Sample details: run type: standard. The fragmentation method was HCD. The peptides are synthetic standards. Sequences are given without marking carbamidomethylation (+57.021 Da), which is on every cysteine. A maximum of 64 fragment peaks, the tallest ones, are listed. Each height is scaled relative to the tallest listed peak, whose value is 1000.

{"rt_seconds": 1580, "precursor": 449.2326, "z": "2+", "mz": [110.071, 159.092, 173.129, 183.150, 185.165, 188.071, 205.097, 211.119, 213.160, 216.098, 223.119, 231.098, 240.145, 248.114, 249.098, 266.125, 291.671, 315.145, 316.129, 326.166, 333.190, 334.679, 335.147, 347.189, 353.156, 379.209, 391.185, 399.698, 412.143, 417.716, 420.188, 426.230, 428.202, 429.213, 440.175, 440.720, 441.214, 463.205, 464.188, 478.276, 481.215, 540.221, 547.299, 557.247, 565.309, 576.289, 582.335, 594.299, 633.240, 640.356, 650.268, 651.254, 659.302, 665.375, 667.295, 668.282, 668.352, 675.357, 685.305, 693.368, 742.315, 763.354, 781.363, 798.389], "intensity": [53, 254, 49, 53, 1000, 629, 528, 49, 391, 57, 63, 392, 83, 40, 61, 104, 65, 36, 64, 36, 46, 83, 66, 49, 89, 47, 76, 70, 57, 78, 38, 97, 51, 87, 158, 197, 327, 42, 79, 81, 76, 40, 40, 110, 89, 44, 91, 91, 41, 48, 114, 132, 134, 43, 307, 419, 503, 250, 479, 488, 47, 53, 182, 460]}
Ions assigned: 205.10 [y1 +W], 420.19 [y3 +SQ], 557.25 [y4 +H], 685.31 [y5 +Q], 798.39 [y6 +L], 399.70 [y6++], 213.16 [b2 +VL], 478.28 [b4 +QH], 565.31 [b5 +S], 693.37 [b6 +Q], 347.19 [b6++], 315.15 [y2-H2O], 316.13 [y2-NH3], 540.22 [y4-NH3], 667.30 [y5-H2O], 668.28 [y5-NH3], 781.36 [y6-NH3], 391.19 [y6-NH3++], 547.30 [b5-H2O], 675.36 [b6-H2O], 185.17 [a2], 665.38 [a6], 440.72 [prec-NH3++], 216.10 [int SQ], 266.13 [int QH], 335.15 [int QHS-H2O], 353.16 [int QHS], 379.21 [int LQH], 481.22 [int QHSQ], 110.07 [imm. H], 159.09 [imm. W]
Best candidate: VLQHSQW, confident
Monoisotopic mass: 896.4505 Da
Mass error: +0.2 ppm
Explained intensity: 61%
Bond coverage: 6 of 6